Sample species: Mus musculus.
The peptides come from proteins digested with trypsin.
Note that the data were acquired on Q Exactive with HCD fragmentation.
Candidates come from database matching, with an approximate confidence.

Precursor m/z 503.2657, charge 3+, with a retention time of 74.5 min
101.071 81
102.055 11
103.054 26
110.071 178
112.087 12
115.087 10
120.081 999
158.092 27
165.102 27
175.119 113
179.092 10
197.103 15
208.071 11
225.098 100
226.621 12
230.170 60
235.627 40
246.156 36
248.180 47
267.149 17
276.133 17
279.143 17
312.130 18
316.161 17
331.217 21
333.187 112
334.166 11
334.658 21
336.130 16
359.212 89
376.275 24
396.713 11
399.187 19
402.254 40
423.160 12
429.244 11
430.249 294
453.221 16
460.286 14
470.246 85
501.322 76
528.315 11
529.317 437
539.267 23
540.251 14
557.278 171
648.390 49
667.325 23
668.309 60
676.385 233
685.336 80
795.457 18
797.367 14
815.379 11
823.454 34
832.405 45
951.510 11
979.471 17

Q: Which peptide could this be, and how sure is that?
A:
- (tmt)-EAVFFQSHSAR, probability 0.99

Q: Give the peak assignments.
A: Imm-Q at 101.07, Imm-E at 102.06, Imm-H at 110.07, Imm-R-NH3 at 112.09, Imm-F at 120.08, y1-NH3 at 158.09, y1 at 175.12, internal SH-CO at 197.10, internal SH at 225.10, y4-H2O++ at 226.62, whole tag at 230.17, y4++ at 235.63, y2 at 246.16, internal FQ at 276.13, y5++ at 279.14, internal SHS at 312.13, y3-NH3 at 316.16, a1 at 331.22, y3 at 333.19, y6-H2O++ at 334.17, y6-NH3++ at 334.66, b1 at 359.21, a2 at 402.25, b2 at 430.25, y4-NH3 at 453.22, y4 at 470.25, a3 at 501.32, b3 at 529.32, y5-H2O at 539.27, y5-NH3 at 540.25, y5 at 557.28, a4 at 648.39, y6-H2O at 667.33, y6-NH3 at 668.31, b4 at 676.39, y6 at 685.34, a5 at 795.46, y7-NH3 at 815.38, b5 at 823.45, y7 at 832.41, b6 at 951.51, y8 at 979.47

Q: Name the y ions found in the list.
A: y1, y2, y3, y4, y5, y6, y7 and y8.

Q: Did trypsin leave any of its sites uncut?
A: It has none.